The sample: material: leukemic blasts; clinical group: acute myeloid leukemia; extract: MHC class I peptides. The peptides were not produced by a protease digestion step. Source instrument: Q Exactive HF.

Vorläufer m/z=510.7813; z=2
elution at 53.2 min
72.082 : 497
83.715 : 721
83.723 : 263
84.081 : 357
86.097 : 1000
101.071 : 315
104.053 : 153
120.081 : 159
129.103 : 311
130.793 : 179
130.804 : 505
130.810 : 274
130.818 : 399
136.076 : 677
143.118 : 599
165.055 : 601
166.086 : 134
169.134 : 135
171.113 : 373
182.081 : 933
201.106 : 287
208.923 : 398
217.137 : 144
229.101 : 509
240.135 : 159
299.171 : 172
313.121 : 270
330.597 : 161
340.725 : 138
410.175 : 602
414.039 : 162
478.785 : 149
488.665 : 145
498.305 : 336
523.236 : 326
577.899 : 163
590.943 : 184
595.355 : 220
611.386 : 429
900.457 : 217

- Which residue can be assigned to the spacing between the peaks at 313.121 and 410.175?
  The difference is 97.054, which corresponds to proline (P), residue mass 97.053.

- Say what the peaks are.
  182.081 -> y1, 313.121 -> y2, 410.175 -> y3, 171.113 -> b2, 299.171 -> b3, 498.305 -> b5, 611.386 -> b6, 143.118 -> a2, 201.106 -> int. PM-CO, 229.101 -> int. PM, 72.082 -> imm. V, 84.081 -> imm. K-NH3, 86.097 -> imm. L/I, 101.071 -> imm. Q, 104.053 -> imm. M, 136.076 -> imm. Y

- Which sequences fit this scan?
  AVQKAIPMY
Estimated probability: 99%

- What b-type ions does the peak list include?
  b2, b3, b5 and b6.